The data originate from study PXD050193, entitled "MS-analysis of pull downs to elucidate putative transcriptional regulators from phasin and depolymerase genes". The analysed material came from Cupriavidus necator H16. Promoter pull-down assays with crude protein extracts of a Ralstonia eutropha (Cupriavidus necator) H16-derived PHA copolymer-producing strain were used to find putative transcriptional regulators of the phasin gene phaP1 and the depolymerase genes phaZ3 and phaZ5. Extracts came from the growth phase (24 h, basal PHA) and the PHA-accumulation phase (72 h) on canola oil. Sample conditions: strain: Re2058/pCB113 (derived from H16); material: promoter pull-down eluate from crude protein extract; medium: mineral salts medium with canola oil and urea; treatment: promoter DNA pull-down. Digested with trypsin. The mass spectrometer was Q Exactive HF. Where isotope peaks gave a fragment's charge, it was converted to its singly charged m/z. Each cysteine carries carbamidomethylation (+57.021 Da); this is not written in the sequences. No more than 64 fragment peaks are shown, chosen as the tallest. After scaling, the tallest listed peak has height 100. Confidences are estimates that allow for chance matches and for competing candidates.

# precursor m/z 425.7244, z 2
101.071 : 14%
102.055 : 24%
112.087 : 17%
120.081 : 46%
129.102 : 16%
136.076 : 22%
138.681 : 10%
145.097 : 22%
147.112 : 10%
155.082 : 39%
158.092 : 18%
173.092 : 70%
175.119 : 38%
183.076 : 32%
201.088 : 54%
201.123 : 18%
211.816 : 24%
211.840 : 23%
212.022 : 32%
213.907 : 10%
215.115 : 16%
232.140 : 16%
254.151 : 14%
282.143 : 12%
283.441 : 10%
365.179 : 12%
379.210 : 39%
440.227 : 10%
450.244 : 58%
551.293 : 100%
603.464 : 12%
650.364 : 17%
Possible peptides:
  EAVTAFGR | 0.99
Elemental formula: C37H59N11O12
Calculated mass: 849.4345 Da
Bond coverage: 6 of 7
Marked peaks:
551.29 y5
173.09 a2
450.24 y4
201.09 b2
120.08 imm. F
379.21 y3
175.12 y1
183.08 b2-18
102.06 a1
201.12 int(VT)
158.09 y1-17
112.09 imm. R-17
650.36 y6
215.12 y2-17
232.14 y2
282.14 b3-18